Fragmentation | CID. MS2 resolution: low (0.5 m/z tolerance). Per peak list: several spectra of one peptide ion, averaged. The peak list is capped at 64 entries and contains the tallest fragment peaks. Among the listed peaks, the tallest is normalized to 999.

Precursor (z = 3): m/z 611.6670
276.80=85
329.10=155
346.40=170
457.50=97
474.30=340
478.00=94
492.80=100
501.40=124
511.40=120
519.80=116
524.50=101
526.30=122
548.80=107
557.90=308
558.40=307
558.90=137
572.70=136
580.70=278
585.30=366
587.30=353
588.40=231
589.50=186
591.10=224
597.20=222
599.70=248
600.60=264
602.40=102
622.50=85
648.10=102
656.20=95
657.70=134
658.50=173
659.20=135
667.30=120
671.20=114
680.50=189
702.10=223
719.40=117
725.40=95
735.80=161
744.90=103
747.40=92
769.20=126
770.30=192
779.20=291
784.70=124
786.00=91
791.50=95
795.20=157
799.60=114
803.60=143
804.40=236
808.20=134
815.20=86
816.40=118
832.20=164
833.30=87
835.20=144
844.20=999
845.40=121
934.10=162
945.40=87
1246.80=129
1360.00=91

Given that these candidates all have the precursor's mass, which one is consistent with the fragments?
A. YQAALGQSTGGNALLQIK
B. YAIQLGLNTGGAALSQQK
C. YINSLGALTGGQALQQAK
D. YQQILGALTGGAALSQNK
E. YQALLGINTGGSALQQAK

Best fit: C
Series b and y, matched ions: 5 for A, 4 for B, 17 for C, 3 for D and 10 for E.

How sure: 99%
Peak assignments: y3 +QAK (346.40); y4 +Q (474.30); y5 +L (587.30); y6 +A (658.50); y10++ (501.40); y11++ +L (557.90); y16++ (779.20); b7 (719.40); b11++ (524.50); b13 +QA (1246.80); b14++ +L (680.50); b17++ +QQA (844.20); b16-H2O++ (799.60)